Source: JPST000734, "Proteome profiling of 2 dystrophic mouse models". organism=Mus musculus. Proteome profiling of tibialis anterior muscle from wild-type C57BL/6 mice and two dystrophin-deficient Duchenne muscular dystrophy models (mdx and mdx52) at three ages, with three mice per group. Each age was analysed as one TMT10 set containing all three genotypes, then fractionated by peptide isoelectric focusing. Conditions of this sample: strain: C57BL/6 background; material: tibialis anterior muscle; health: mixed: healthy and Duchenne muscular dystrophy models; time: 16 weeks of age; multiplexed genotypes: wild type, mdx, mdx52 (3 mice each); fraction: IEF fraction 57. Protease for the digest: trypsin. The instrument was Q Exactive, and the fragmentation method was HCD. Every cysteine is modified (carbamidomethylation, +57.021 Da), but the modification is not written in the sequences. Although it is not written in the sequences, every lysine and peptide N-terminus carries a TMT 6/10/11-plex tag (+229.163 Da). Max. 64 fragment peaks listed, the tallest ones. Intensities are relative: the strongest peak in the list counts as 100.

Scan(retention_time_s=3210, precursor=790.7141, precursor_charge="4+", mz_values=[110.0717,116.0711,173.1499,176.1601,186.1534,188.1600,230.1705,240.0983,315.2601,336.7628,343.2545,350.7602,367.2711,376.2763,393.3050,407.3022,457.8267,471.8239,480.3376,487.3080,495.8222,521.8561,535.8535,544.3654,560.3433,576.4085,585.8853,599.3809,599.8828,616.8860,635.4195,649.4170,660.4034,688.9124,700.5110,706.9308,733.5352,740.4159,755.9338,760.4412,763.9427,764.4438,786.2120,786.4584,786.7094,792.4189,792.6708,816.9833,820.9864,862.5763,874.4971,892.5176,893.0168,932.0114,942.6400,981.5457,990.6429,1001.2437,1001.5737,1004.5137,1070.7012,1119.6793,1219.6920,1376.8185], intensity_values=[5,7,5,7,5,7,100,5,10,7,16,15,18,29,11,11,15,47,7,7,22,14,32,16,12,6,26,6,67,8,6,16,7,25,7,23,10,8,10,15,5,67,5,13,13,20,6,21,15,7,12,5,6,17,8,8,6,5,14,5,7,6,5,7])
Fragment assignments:
| m/z | ion |
|---|---|
| 230.17 | whole tag |
| 315.26 | a1 |
| 343.25 | b1 |
| 350.76 | b2²⁺ |
| 367.27 | y2²⁺ |
| 376.28 | y1 |
| 407.30 | b3²⁺ |
| 471.82 | b4²⁺ |
| 487.31 | y4-NH3²⁺ |
| 495.82 | y4²⁺ |
| 535.85 | b5²⁺ |
| 560.34 | y5²⁺ |
| 599.88 | b6²⁺ |
| 616.89 | y6²⁺ |
| 649.42 | b7²⁺ |
| 660.40 | y7²⁺ |
| 688.91 | y8²⁺ |
| 700.51 | b2 |
| 706.93 | b8²⁺ |
| 733.54 | y2 |
| 755.93 | b9-NH3²⁺ |
| 760.44 | y9²⁺ |
| 764.44 | b9²⁺ |
| 786.21 | parent-H2O⁴⁺ |
| 786.46 | parent-NH3⁴⁺ |
| 786.71 | parent-NH3⁴⁺ 13C |
| 816.98 | y10²⁺ |
| 820.99 | b10²⁺ |
| 862.58 | y3 |
| 874.50 | y11²⁺ |
| 892.52 | b11²⁺ |
| 893.02 | b11²⁺ 13C |
| 932.01 | y12²⁺ |
| 942.64 | b4 |
| 981.55 | y13²⁺ |
| 990.64 | y4 |
| 1070.70 | b5 |
| 1119.68 | y5 |
| 1376.82 | y8 |
Likeliest peptide: IKLEQQVDDLE(+14.02)GSLEQEKK
Assignment confidence: probable, 90%
PTMs: methylation on E11; Molecular formula: C128[13C]16H243N29[15N]4O44; Precursor error: +2.0 ppm; Explained intensity: 77%; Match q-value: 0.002; Neutral mass: 3158.827 Da